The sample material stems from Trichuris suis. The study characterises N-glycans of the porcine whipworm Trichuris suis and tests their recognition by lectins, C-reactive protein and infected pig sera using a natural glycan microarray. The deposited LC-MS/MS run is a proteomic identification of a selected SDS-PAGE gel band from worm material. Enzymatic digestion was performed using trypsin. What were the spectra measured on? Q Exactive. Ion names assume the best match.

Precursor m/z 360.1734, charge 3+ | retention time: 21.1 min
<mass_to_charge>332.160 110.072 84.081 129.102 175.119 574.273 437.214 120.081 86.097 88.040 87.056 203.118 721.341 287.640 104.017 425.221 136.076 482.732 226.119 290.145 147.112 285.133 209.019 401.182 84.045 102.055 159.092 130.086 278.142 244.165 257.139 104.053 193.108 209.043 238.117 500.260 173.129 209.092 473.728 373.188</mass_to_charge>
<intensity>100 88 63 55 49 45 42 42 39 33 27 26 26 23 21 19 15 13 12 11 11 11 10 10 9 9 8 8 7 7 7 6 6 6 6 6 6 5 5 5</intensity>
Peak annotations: 175.12 is y1+ +R; 290.15 is y2+ +D; 437.21 is y3+ +F; 574.27 is y4+ +H; 287.64 is y4++; 721.34 is y5+ +F; 425.22 is y6++ +K; 482.73 is y7++ +D; 473.73 is y7-H2O++; 87.06 is a1+; 257.14 is int(FH-CO); 285.13 is int(FH); 84.08 is imm K-NH3; 88.04 is imm D; 110.07 is imm H; 120.08 is imm F
Top hit: NDKFHFDR (prob. 99%)
Formula: C48H67N15O14
Error: -0.8 ppm
Precursor neutral mass: 1077.498 Da
Residues the ladder does not order: none